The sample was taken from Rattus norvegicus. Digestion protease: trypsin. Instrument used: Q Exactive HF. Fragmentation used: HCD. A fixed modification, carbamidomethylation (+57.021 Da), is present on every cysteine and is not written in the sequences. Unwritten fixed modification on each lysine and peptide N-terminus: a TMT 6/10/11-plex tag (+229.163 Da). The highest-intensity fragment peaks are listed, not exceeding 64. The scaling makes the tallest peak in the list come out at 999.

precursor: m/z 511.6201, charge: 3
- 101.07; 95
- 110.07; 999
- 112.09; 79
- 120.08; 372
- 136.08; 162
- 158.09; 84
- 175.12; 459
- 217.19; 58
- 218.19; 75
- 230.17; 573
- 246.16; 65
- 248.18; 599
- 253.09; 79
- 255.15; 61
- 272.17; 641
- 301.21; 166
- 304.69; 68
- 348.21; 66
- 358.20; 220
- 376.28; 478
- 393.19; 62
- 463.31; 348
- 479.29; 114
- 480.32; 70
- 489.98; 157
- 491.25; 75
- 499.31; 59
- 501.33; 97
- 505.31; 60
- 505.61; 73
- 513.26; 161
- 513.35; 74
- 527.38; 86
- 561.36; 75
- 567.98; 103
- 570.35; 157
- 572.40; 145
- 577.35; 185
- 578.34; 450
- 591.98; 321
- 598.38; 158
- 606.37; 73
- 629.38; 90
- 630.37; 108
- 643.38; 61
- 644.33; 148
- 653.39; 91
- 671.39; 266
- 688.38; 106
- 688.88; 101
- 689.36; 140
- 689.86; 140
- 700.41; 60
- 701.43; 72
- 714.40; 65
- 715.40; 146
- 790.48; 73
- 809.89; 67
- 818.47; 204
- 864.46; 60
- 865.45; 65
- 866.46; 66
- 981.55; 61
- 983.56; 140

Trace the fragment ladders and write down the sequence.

For precursor m/z 511.6201 and charge 3+: neutral mass 1531.838 Da.

For the y series, read from the C-terminus and start from water plus a proton (19.018):
y1 376.28: +357.26 = K(+229.16)
y2 463.31: +87.03 = S
y3 578.34: +115.03 = D
y4 715.40: +137.06 = H
Difference between MH+ and the last y ion: 817.45 = a gap, not read here

b ions: N-terminus first, starting mass one proton (1.007):
b1 301.21: +300.20 = A with the terminal +229.16
b3 499.31: +198.10 = a mass that would fit P + T
b4 570.35: +71.04 = A
b5 671.39: +101.04 = T

From b 671.39, y 715.40 and the neutral mass: 147.06 = F

From these steps alone: A[198.10]ATFHDSK.

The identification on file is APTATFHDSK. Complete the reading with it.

198.10 Da is PT, whose residues add up to 198.100.
Its calculated mass is 1531.840 Da, and the precursor gives 1531.838.

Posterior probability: 99%
Assignments:
m/z 110.07: Imm-H
m/z 120.08: Imm-F
m/z 230.17: intact tag
m/z 301.21: b1
m/z 358.20: y4^2
m/z 376.28: y1
m/z 463.31: y2
m/z 499.31: b3
m/z 570.35: b4
m/z 578.34: y3
m/z 653.39: b5-18
m/z 671.39: b5
m/z 715.40: y4